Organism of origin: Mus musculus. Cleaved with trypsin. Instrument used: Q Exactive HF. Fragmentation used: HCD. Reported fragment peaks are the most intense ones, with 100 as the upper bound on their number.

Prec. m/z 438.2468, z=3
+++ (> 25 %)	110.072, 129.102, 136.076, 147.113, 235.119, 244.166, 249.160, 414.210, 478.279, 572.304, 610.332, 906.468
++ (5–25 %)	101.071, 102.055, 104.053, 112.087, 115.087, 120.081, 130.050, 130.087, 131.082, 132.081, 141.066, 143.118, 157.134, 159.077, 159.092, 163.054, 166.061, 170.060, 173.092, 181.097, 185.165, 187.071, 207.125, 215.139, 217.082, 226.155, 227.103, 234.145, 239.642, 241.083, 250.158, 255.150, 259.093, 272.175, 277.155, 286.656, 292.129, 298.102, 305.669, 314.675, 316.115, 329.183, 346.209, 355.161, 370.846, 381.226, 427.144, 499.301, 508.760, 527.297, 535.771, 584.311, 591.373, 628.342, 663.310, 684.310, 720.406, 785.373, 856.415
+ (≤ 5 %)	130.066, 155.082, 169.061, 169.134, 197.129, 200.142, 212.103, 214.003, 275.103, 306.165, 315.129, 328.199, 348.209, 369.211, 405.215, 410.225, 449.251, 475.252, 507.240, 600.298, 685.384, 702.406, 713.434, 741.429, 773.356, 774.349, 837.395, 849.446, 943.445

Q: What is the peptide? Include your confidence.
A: REQITLPEQAK
Probability correct: 0.99

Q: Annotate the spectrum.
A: 101.071: imm. Q; 102.055: imm. E; 112.087: imm. R-NH3; 129.102: y1-H2O; 130.087: y1-NH3; 147.113: y1; 286.656: y5^2+; 305.669: b5-H2O^2+; 306.165: b5-NH3^2+; 314.675: b5^2+; 328.199: y3-H2O; 329.183: y3-NH3; 346.209: y3; 355.161: int. PEQ; 414.210: b3; 475.252: y4; 499.301: a4; 527.297: b4; 572.304: y5; 610.332: b5-H2O; 628.342: b5; 685.384: y6; 713.434: a6; 741.429: b6
Looks chimeric with: IYQGEELPHPK/3 at m/z 437.56, with 244.166: y2; 277.155: b2; 381.226: y3; 405.215: b3; 478.279: y4; 720.406: y6; 849.446: y7; 906.468: y8